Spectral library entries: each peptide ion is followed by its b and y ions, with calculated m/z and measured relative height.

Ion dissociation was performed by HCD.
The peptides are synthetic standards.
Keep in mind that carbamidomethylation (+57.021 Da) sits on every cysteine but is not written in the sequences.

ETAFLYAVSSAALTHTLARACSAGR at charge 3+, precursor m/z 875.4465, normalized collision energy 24
175.1190 25 y1+
231.0975 38 b2+
302.1347 164 b3+
449.2031 215 b4+
562.2871 202 b5+
600.3068 38 y11++
650.8306 76 y12++
725.3505 126 b6+
742.8912 126 y14++
796.3876 101 b7+
821.9257 316 y16++
848.4155 114 y8+
865.4418 923 y17++
895.4560 89 b8+
914.9760 582 y18++
950.4945 847 y19++
1032.0261 999 y20++
1062.5472 38 y10+
1088.5682 417 y21++
1197.6210 51 y23++
1199.6062 38 y11+
1211.5942 25 b12+

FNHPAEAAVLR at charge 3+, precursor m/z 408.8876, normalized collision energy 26
175.1190 290 y1+
194.1394 70 y3++
229.6579 40 y4++
262.1186 10 b2+
265.1765 30 y5++
284.1373 60 b5++
288.2030 719 y2+
348.6586 100 b6++
384.1772 90 b7++
387.2714 999 y3+
399.1775 430 b3+
413.7427 120 y8++
458.3085 979 y4+
482.2722 40 y9++
496.2303 30 b4+
529.3456 669 y5+
539.2936 150 y10++
567.2674 200 b5+
658.3882 210 y6+
696.3100 420 b6+
729.4254 90 y7+
767.3471 300 b7+
826.4781 390 y8+
838.3842 150 b8+

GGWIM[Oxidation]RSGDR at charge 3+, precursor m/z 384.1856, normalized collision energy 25
115.0502 60 b2+
175.1190 60 y1+
295.6539 50 y5++
301.1295 60 b3+
347.1674 10 y3+
369.1716 300 y6++
425.7136 999 y7++
434.1994 20 y4+
518.7533 260 y8++
547.2640 20 y9++

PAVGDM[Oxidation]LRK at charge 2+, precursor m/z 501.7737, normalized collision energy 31
147.1128 30 y1+
169.0972 999 b2+
268.1656 200 b3+
303.2139 10 y2+
325.1870 30 b4+
368.1945 40 y6++
416.2980 20 y3+
417.7287 300 y7++
428.7209 30 b8++
440.2140 70 b5+
453.2473 190 y8++
563.3334 150 y4+
678.3604 70 y5+
735.3818 689 y6+
834.4502 709 y7+
905.4873 450 y8+

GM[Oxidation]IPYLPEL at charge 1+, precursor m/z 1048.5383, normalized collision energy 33
205.0641 480 b2+
318.1482 370 b3+
358.1973 999 y3+
415.2010 70 b4+
471.2813 210 y4+
578.2643 789 b5+
691.3484 240 b6+
731.3974 110 y6+
844.4815 20 y7+

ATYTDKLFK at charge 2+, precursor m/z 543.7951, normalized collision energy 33
147.1128 779 y1+
173.0921 350 b2+
294.1812 270 y2+
376.2211 60 y6++
407.2653 200 y3+
437.2031 30 b4+
457.7527 500 y7++
508.2766 260 y8++
552.2300 20 b5+
650.3872 330 y5+
751.4349 999 y6+
793.4091 110 b7+
914.4982 769 y7+
940.4775 40 b8+
1015.5459 80 y8+

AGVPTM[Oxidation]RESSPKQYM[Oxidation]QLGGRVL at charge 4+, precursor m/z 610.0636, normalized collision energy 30
129.0659 22 b2+
132.1019 11 y1+
228.1343 101 b3+
444.2929 22 y4+
501.3144 404 y5+
614.3984 101 y6+
671.3399 22 y17+++
703.3846 45 y12++
705.0225 56 y18+++
737.3734 999 y19+++
742.4570 79 y7+
770.3962 34 y20+++
789.4034 56 y21+++
790.4167 34 y14++
889.4924 22 y8+
912.4244 11 b16++
1052.5558 22 y9+

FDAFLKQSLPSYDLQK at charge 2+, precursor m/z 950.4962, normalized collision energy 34
147.1128 120 y1+
263.1026 480 b2+
275.1714 130 y2+
334.1397 999 b3+
388.2554 190 y3+
469.2425 10 b8++
481.2082 190 b4+
503.2824 140 y4+
594.2922 110 b5+
653.8537 30 y11++
666.3457 60 y5+
753.3777 40 y6+
819.4485 20 y14++
850.4305 779 y7+
937.4778 70 b8+
963.5146 100 y8+
1050.5619 290 b9+
1178.6052 90 y10+
1306.7002 180 y11+
1419.7842 60 y12+
1512.7369 30 b13+

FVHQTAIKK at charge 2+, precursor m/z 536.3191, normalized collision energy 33
147.1128 559 y1+
247.1441 60 b2+
275.2078 330 y2+
384.2030 320 b3+
388.2918 40 y3+
413.2507 999 y7++
459.3289 40 y4+
462.7849 170 y8++
512.2616 90 b4+
560.3766 200 y5+
613.3093 90 b5+
684.3464 250 b6+
688.4352 260 y6+
797.4304 130 b7+
825.4941 410 y7+
925.5254 50 b8+